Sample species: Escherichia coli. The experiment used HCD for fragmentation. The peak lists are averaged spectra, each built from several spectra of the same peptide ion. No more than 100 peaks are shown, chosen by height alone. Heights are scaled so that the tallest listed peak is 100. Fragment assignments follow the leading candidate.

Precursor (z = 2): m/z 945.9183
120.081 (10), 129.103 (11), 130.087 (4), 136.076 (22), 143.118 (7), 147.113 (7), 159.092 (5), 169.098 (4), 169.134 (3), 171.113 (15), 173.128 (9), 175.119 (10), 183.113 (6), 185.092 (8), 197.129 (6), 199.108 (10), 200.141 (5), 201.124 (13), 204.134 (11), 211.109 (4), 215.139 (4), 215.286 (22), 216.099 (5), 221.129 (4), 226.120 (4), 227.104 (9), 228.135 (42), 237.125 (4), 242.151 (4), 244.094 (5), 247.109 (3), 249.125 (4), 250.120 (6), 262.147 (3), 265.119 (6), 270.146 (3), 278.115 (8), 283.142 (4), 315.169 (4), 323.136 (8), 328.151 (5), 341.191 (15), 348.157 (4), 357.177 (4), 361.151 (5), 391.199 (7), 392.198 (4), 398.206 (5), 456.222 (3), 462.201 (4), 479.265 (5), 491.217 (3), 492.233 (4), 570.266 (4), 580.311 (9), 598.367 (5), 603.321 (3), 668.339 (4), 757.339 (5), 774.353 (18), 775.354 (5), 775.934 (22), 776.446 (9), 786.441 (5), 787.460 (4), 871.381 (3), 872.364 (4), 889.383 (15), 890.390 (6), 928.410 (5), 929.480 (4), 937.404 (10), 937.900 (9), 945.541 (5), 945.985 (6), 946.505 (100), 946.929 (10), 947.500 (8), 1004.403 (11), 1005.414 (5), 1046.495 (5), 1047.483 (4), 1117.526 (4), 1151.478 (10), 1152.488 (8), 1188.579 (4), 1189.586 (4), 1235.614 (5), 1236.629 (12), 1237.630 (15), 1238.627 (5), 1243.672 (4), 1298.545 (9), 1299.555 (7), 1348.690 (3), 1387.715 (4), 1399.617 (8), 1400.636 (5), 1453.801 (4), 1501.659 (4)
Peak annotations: 147.11 (y1); 204.13 (y2); 341.19 (y3); 456.22 (y4); 570.27 (y5); 774.35 (y7); 889.38 (y8); 1004.40 (y9); 1151.48 (y10); 1298.55 (y11); 228.14 (b2); 391.20 (b3); 129.10 (y1-H2O); 130.09 (y1-NH3); 757.34 (y7-NH3); 871.38 (y8-H2O); 872.36 (y8-NH3); 211.11 (b2-NH3); 200.14 (a2); 937.40 (precursor-NH3^2); 120.08 (Imm-F); 136.08 (Imm-Y); 392.20 (b3 iso1); 775.35 (y7 iso1); 890.39 (y8 iso1); 937.90 (precursor-NH3^2 iso1); 1005.41 (y9 iso1); 1152.49 (y10 iso1); 1299.56 (y11 iso1)
First choice: INYTTFFDN[Deamidated]GFNDHGK
Chance of being right: 0.99
PTMs: deamidation on N9 | Chemical formula: C86H115N21O28 | Theoretical neutral mass: 1889.8220 Da | Source protein: Outer membrane protein W (ompW, P0A915) | Taxon: Escherichia coli